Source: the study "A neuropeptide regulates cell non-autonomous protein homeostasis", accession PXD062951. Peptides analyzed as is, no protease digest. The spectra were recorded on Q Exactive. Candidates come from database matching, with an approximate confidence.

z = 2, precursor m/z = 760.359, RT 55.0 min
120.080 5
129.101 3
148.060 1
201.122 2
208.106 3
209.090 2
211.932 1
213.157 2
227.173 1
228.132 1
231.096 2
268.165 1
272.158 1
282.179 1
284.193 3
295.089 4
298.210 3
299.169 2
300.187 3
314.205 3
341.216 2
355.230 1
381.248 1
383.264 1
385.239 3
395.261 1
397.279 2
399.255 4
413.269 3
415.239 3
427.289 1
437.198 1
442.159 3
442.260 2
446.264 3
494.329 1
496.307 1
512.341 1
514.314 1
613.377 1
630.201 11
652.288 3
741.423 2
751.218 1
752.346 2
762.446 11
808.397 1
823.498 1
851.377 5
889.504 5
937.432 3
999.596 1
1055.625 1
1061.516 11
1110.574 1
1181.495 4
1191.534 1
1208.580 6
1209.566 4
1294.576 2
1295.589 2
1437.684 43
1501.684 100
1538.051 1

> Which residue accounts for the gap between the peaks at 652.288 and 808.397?
The separation is 156.109, consistent with arginine (R) at residue mass 156.101.

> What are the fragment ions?
imm(F) 120.080, y1 148.060, b2-H2O 208.106, b2-NH3 209.090, y2-CH4SO 231.096, y2 295.089, b4-NH3 437.198, y3 442.159, y5 652.288, y6 808.397, b7-NH3 851.377, y7 937.432, b9-NH3 1061.516, y9 1181.495, b10-NH3 1208.580, y10 1294.576, y10 iso1 1295.589

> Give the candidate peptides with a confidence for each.
QPIDEERPIFM[Oxidation]E
Probability: 99%